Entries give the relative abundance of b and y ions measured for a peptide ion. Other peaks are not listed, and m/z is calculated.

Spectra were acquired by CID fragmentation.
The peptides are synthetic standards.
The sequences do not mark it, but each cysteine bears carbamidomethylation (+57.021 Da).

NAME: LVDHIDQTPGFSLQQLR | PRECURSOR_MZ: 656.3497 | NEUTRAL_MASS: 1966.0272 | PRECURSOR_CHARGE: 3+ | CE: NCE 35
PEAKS
(272.664, 3%) (y4++);
(288.203, 6%) (y2);
(289.668, 1%) (b5++);
(329.206, 2%) (y5++);
(347.182, 2%) (b6++);
(372.722, 3%) (y6++);
(411.211, 2%) (b7++);
(416.262, 18%) (y3);
(446.256, 6%) (y7++);
(461.735, 9%) (b8++);
(465.246, 1%) (b4);
(510.261, 6%) (b9++);
(523.293, 100%) (y9++);
(538.772, 9%) (b10++);
(544.320, 42%) (y4);
(573.817, 9%) (y10++);
(578.330, 6%) (b5);
(612.306, 37%) (b11++);
(637.846, 8%) (y11++);
(693.357, 4%) (b6);
(695.360, 5%) (y12++);
(712.364, 18%) (b13++);
(744.436, 36%) (y6);
(751.902, 1%) (y13++);
(776.394, 20%) (b14++);
(820.431, 1%) (y14++);
(821.415, 12%) (b7);
(840.423, 14%) (b15++);
(877.945, 3%) (y15++);
(891.505, 7%) (y7);
(896.965, 37%) (b16++);
(922.463, 57%) (b8);
(927.479, 3%) (y16++);
(948.526, 10%) (y8);
(1045.579, 16%) (y9);
(1076.537, 5%) (b10);
(1223.605, 3%) (b11);
(1310.638, 1%) (b12)
$$$$

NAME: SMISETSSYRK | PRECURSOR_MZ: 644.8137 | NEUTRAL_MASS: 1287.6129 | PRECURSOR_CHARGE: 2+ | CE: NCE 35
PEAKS
(219.080, 23%) (b2);
(303.214, 6%) (y2);
(320.674, 1%) (y5++);
(332.164, 10%) (b3);
(371.198, 4%) (y6++);
(419.196, 4%) (b4);
(435.719, 4%) (y7++);
(466.277, 9%) (y3);
(479.235, 47%) (y8++);
(535.777, 100%) (y9++);
(548.238, 4%) (b5);
(553.309, 22%) (y4);
(571.761, 6%) (b10++);
(601.298, 11%) (y10++);
(640.341, 7%) (y5);
(736.318, 1%) (b7);
(741.389, 73%) (y6);
(870.432, 34%) (y7);
(957.464, 99%) (y8);
(1070.548, 29%) (y9);
(1142.515, 11%) (b10)
$$$$

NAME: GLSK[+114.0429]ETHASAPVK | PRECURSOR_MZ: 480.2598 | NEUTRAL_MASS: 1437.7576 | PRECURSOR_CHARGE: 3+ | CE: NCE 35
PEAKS
(171.113, 3%) (b2);
(355.203, 2%) (y7++);
(405.727, 10%) (y8++);
(469.738, 3%) (b8++);
(470.248, 3%) (y9++);
(501.303, 1%) (y5);
(572.340, 3%) (y6);
(591.317, 10%) (y10++);
(629.325, 3%) (b5);
(634.833, 100%) (y11++);
(646.833, 2%) (b12++)
$$$$

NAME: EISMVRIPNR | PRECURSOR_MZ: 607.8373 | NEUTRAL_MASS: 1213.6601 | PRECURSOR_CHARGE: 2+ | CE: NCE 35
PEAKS
(175.119, 3%) (y1);
(243.134, 2%) (b2);
(328.204, 2%) (y5++);
(330.166, 2%) (b3);
(386.215, 26%) (y3);
(443.258, 11%) (y7++);
(461.206, 3%) (b4);
(486.774, 10%) (y8++);
(499.299, 18%) (y4);
(543.316, 100%) (y9++);
(560.275, 2%) (b5);
(655.400, 2%) (y5);
(716.376, 13%) (b6);
(829.460, 11%) (b7);
(885.509, 3%) (y7);
(1040.556, 20%) (b9)
$$$$

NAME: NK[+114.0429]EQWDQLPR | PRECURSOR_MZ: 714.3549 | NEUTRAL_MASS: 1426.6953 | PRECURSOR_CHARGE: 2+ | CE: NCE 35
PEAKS
(272.172, 68%) (y2);
(357.188, 34%) (b2);
(385.256, 32%) (y3);
(471.743, 26%) (y7++);
(486.231, 31%) (b3);
(513.314, 42%) (y4);
(522.231, 1%) (b7++);
(536.265, 8%) (y8++);
(578.773, 6%) (b8++);
(614.289, 21%) (b4);
(627.299, 8%) (b9++);
(628.341, 46%) (y5);
(657.333, 100%) (y9++);
(800.369, 14%) (b5);
(814.421, 44%) (y6);
(915.396, 24%) (b6);
(942.479, 52%) (y7);
(1043.454, 14%) (b7);
(1071.522, 63%) (y8);
(1156.538, 49%) (b8);
(1253.591, 1%) (b9)
$$$$

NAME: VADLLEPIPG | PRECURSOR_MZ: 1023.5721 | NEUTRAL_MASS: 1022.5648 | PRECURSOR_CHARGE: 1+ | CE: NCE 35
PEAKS
(383.229, 6%) (y4);
(512.271, 5%) (y5);
(625.356, 1%) (y6);
(641.350, 29%) (b6);
(738.440, 8%) (y7);
(851.487, 100%) (b8);
(853.467, 2%) (y8);
(948.540, 8%) (b9)
$$$$

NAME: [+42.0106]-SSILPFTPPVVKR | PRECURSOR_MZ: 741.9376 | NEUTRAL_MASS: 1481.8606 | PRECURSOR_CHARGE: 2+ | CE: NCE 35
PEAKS
(330.166, 23%) (b3);
(348.232, 1%) (y6++);
(398.756, 2%) (y7++);
(402.282, 1%) (y3);
(443.250, 10%) (b4);
(520.816, 34%) (y9++);
(577.358, 13%) (y10++);
(598.404, 2%) (y5);
(633.900, 1%) (y11++);
(677.416, 2%) (y12++);
(695.456, 31%) (y6);
(788.419, 1%) (b7);
(796.504, 10%) (y7);
(943.572, 5%) (y8);
(1040.625, 100%) (y9);
(1153.709, 5%) (y10)
$$$$

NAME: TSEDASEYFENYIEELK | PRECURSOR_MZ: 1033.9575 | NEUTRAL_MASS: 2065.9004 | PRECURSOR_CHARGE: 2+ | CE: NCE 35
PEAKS
(389.239, 9%) (y3);
(433.157, 5%) (b4);
(504.194, 7%) (b5);
(518.282, 28%) (y4);
(519.261, 7%) (y8++);
(591.226, 4%) (b6);
(631.366, 25%) (y5);
(674.327, 1%) (y10++);
(720.268, 11%) (b7);
(782.364, 2%) (y12++);
(794.429, 24%) (y6);
(817.883, 1%) (y13++);
(875.396, 2%) (y14++);
(883.332, 16%) (b8);
(908.472, 53%) (y7);
(939.918, 9%) (y15++);
(983.434, 2%) (y16++);
(1037.515, 3%) (y8);
(1159.443, 9%) (b10);
(1184.583, 100%) (y9);
(1273.485, 4%) (b11);
(1347.647, 87%) (y10);
(1436.549, 7%) (b12);
(1476.689, 28%) (y11);
(1549.633, 8%) (b13);
(1563.721, 34%) (y12);
(1634.758, 8%) (y13);
(1678.676, 4%) (b14);
(1749.785, 5%) (y14);
(1807.718, 5%) (b15);
(1920.802, 5%) (b16)
$$$$

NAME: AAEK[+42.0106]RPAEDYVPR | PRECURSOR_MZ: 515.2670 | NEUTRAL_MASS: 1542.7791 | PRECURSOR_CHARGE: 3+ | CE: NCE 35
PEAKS
(272.172, 8%) (y2);
(299.669, 4%) (b5++);
(325.169, 1%) (y5++);
(348.195, 2%) (b6++);
(371.240, 7%) (y3);
(383.714, 7%) (b7++);
(389.690, 1%) (y6++);
(425.209, 2%) (y7++);
(442.230, 5%) (b4);
(448.235, 9%) (b8++);
(473.735, 6%) (y8++);
(505.749, 7%) (b9++);
(534.303, 9%) (y4);
(551.786, 28%) (y9++);
(587.280, 6%) (b10++);
(598.331, 4%) (b5);
(636.838, 39%) (y10++);
(649.330, 12%) (y5);
(701.360, 100%) (y11++);
(736.878, 7%) (y12++);
(766.421, 3%) (b7);
(778.373, 5%) (y6);
(946.463, 2%) (y8)
$$$$

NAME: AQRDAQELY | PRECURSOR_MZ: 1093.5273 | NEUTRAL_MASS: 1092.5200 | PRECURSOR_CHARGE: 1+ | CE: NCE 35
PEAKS
(356.204, 6%) (b3);
(471.231, 33%) (b4);
(542.268, 9%) (b5);
(670.327, 14%) (b6);
(738.330, 2%) (y6);
(799.369, 100%) (b7);
(894.432, 15%) (y7);
(912.453, 38%) (b8);
(1022.490, 3%) (y8)
$$$$

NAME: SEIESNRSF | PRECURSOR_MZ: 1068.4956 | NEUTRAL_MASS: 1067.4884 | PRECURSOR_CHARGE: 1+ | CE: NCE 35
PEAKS
(330.166, 2%) (b3);
(409.219, 5%) (y3);
(459.209, 2%) (b4);
(523.262, 3%) (y4);
(610.294, 57%) (y5);
(739.337, 2%) (y6);
(816.385, 37%) (b7);
(852.421, 100%) (y7);
(903.417, 19%) (b8)
$$$$

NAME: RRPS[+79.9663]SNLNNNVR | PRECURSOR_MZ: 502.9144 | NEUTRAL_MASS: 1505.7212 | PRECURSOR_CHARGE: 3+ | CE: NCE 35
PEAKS
(157.108, 19%) (b2++);
(175.119, 31%) (y1);
(194.619, 2%) (y3++);
(205.635, 3%) (b3++);
(274.187, 9%) (y2);
(289.134, 13%) (b4++);
(313.210, 28%) (b2);
(332.650, 11%) (b5++);
(365.204, 6%) (y6++);
(388.230, 26%) (y3);
(389.671, 79%) (b6++);
(410.262, 10%) (b3);
(422.225, 9%) (y7++);
(446.213, 64%) (b7++);
(502.273, 2%) (y4);
(549.240, 21%) (y9++);
(560.256, 15%) (b9++);
(577.261, 9%) (b4);
(597.767, 44%) (y10++);
(616.316, 100%) (y5);
(617.278, 81%) (b10++);
(664.293, 10%) (b5);
(666.812, 29%) (b11++);
(675.817, 33%) (y11++);
(729.400, 40%) (y6);
(778.336, 6%) (b6);
(843.443, 9%) (y7);
(891.420, 1%) (b7);
(930.475, 13%) (y8);
(1097.474, 2%) (y9);
(1194.526, 2%) (y10)
$$$$

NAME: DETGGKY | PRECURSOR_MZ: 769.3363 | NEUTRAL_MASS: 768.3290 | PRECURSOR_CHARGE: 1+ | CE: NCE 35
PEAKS
(245.077, 6%) (b2);
(310.176, 25%) (y2);
(346.124, 9%) (b3);
(367.198, 17%) (y3);
(403.146, 9%) (b4);
(424.219, 40%) (y4);
(460.167, 54%) (b5);
(525.267, 100%) (y5);
(588.262, 39%) (b6);
(654.309, 92%) (y6)
$$$$